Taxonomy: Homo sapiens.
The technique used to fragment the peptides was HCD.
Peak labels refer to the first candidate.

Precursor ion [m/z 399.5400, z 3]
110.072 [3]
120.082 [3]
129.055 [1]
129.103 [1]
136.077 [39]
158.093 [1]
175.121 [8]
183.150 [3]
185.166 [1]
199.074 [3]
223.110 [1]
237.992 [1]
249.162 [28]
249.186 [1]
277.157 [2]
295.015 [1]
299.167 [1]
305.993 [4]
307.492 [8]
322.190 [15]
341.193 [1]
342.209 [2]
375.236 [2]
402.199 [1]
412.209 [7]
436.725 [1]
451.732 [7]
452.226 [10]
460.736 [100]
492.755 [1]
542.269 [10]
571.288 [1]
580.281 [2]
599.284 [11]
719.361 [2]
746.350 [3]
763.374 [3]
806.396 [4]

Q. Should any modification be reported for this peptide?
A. No, none to report.

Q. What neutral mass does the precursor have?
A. With 1.00728 as the proton mass, (m/z − 1.00728) × 3 = 1195.598 Da.

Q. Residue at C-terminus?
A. R, arginine.

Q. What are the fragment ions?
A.
175.121 y1 +R
322.190 y2 +F
580.281 y4 +EE
412.209 y6^2+ +SR
460.736 y7^2+ +P
307.492 y7^3+
542.269 y8^2+ +Y
277.157 b2 +LY
158.093 y1-NH3
451.732 y7-H2O^2+
452.226 y7-NH3^2+
249.162 a2
341.193 internal PSR
599.284 internal PSREE
746.350 internal PSREEF
120.082 Imm-F
136.077 Imm-Y

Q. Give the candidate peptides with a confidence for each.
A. LYPSREEFR, 90%